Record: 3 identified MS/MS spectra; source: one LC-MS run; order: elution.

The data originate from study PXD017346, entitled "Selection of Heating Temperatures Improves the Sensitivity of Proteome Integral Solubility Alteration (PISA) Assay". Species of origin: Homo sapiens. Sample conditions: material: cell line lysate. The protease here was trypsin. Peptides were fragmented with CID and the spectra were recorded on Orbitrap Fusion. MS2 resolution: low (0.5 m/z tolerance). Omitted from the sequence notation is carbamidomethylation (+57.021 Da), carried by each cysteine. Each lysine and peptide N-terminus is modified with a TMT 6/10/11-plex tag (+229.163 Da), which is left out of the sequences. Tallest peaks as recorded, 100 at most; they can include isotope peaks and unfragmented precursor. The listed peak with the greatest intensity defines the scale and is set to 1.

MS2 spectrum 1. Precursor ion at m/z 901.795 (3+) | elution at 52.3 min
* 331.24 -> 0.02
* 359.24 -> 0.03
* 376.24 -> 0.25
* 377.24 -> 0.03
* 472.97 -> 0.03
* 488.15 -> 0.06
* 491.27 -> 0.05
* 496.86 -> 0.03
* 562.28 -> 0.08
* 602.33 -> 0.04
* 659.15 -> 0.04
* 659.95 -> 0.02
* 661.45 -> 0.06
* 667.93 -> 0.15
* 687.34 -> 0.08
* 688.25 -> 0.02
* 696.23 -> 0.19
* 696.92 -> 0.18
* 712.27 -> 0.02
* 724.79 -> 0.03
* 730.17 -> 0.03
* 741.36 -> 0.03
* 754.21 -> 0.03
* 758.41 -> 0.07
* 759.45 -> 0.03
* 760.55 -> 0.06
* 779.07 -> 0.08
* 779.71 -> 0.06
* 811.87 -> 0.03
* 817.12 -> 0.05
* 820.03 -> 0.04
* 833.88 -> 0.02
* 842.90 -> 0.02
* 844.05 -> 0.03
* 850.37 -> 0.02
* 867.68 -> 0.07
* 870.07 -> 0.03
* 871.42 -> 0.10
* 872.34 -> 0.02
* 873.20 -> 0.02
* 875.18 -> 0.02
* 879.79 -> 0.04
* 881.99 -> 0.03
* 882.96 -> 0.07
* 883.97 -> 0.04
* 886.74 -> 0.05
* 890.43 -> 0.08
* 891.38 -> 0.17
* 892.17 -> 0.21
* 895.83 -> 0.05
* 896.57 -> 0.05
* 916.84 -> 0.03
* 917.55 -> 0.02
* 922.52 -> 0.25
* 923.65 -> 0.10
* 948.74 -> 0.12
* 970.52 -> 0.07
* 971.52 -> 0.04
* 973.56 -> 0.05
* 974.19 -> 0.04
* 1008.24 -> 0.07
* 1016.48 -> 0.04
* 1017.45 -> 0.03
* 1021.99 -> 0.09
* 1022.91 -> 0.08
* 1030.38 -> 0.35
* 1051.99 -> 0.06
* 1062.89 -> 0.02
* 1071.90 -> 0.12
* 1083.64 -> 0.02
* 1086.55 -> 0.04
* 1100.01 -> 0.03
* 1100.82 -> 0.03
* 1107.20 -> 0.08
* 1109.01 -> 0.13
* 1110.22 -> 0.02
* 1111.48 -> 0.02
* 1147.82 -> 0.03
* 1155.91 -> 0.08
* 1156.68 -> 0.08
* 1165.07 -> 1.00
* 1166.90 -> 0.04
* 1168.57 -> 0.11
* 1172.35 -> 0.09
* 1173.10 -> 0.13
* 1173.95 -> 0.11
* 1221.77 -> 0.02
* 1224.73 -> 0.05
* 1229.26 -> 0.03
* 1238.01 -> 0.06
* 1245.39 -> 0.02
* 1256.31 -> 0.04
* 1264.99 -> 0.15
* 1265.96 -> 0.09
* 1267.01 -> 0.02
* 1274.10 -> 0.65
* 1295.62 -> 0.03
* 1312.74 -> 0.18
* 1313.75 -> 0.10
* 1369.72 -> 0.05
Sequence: EENGVLVLNDANFDNFVADK plus a sodium ion in place of a proton (+21.982 Da), site not determined, very likely, 90%
Species: Homo sapiens
Matched peaks:
ion	m/z
y1	376.24
y2	491.27
y3	562.28
y4	661.45
y6	922.52
y10^2	696.23
y15^2	973.56
y18^2	1109.01
y19^2	1173.10
b2	488.15
b3	602.33
b5	758.41
b6	871.42
b7	970.52
b8	1083.64
b10	1312.74
b14^2	891.38
b15^2	948.74
b16^2	1021.99
b17^2	1071.90
b18^2	1107.20
y1 13C	377.24
b5 13C	759.45
b6 13C	872.34
y6 13C	923.65
b7 13C	971.52
b10 13C	1313.75

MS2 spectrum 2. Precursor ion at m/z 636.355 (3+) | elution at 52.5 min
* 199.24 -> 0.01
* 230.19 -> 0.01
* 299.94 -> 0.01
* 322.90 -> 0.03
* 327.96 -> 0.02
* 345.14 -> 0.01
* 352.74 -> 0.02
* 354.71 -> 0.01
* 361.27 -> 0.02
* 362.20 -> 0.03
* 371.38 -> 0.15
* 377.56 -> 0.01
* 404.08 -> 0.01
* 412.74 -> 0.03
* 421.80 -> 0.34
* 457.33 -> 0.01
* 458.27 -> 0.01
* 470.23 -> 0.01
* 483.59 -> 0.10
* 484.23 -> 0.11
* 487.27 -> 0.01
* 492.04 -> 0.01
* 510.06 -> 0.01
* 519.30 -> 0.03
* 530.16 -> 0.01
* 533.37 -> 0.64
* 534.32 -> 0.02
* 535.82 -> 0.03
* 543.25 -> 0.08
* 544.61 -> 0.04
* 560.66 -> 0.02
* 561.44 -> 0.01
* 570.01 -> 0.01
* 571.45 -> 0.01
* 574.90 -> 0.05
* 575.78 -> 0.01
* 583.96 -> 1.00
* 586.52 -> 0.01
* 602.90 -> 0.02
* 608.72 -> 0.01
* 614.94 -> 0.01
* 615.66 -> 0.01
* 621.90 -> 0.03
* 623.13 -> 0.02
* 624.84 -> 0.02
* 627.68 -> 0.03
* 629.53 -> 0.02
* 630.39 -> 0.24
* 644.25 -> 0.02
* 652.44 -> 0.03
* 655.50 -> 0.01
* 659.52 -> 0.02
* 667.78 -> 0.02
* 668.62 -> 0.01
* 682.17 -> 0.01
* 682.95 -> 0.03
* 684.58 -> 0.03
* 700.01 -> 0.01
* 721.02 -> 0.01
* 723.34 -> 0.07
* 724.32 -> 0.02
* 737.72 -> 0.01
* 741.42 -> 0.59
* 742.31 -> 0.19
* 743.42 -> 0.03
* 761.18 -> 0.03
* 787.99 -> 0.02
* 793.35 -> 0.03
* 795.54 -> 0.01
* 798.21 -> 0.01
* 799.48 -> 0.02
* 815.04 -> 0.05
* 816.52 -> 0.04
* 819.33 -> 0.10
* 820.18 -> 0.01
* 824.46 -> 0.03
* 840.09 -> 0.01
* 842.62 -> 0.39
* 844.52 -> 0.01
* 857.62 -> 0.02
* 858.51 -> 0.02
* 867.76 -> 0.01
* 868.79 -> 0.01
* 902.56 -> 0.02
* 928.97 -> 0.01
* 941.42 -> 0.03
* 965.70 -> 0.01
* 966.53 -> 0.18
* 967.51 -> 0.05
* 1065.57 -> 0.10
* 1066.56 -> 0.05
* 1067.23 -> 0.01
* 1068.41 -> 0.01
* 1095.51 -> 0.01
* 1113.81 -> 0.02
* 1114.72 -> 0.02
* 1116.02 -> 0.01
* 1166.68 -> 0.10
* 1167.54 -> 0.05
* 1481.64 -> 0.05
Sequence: VM[Dioxidation]VLDFVTPTPLGTR, very likely, 85%
Modified residues: dioxidation on M2
Molecular formula: C83[13C]4H144N19[15N]O25S
Cleavages seen: 7 of 14
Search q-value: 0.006
Species: Homo sapiens
Matched peaks:
ion	m/z
y5	543.25
y6	644.25
y6^2	322.90
y7	741.42
y7^2	371.38
y8	842.62
y8^2	421.80
y9	941.42
b5	819.33
b6	966.53
b6^2	484.23
b7	1065.57
b7^2	533.37
b8	1166.68
b8^2	583.96
b10^2	682.95
b13^2	816.52
y7-H2O^2	362.20
y8-H2O	824.46
y8-H2O^2	412.74
y10-H2O^2	535.82
b8-H2O^2	574.90
parent-H2O^3	630.39
y7 13C	742.31
b5 13C	820.18
b6 13C	967.51
b7 13C	1066.56
b8 13C	1167.54

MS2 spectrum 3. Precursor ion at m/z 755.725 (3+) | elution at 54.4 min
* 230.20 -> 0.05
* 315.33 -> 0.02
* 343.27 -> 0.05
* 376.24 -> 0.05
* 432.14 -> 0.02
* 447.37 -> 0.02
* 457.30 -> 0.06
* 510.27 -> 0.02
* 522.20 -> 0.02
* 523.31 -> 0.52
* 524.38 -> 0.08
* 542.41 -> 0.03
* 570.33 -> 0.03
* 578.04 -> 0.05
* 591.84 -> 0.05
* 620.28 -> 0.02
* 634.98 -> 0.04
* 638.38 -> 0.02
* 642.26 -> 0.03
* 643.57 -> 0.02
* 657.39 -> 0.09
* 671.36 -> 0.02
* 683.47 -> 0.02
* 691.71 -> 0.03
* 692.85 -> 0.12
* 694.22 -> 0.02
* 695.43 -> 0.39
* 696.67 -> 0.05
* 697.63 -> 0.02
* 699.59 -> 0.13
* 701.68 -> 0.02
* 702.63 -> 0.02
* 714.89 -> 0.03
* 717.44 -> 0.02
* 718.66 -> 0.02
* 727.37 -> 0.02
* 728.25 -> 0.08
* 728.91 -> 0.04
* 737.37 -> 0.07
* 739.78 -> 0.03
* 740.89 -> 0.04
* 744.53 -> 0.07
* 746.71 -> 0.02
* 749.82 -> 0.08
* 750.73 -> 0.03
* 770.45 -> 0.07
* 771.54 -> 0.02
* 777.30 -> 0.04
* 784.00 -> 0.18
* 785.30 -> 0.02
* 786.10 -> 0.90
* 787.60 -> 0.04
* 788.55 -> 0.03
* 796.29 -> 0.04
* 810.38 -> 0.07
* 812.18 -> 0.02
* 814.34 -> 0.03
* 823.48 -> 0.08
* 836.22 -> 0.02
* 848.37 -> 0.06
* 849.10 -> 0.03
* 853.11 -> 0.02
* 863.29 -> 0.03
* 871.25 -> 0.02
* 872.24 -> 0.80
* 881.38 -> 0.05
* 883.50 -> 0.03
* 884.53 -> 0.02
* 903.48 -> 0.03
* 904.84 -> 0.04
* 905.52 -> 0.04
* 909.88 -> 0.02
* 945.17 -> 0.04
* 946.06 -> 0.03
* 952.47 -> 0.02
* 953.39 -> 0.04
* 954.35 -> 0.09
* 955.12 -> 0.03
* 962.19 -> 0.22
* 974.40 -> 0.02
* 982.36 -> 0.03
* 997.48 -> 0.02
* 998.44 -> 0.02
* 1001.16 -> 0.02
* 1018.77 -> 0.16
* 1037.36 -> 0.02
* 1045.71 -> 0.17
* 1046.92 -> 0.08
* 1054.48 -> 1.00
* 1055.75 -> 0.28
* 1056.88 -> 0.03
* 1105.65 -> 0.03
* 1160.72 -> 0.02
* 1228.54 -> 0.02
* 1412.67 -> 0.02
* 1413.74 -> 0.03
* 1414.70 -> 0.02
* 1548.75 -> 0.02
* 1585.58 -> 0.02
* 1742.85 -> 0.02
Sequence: LNLEAINYMAADGDFK, carrying a sodium ion in place of a proton (+21.982 Da) at an undetermined site, very likely, 90%
Species: Homo sapiens
Matched peaks:
ion	m/z
y1	376.24
y2	523.31
y3	638.38
y4	695.43
y6	903.48
y7	974.40
y8	1105.65
y9^2	634.98
y12^2	784.00
y13^2	848.37
y14^2	904.84
y15^2	962.19
b1	343.27
b2	457.30
b3	570.33
b4	699.59
b5	770.45
b6	883.50
b8	1160.72
b11^2	717.44
b12^2	786.10
b14	1742.85
b14^2	872.24
y12-H2O	1548.75
a1	315.33
a3	542.41
parent-H2O^3	749.82
y2 13C	524.38
b5 13C	771.54
b6 13C	884.53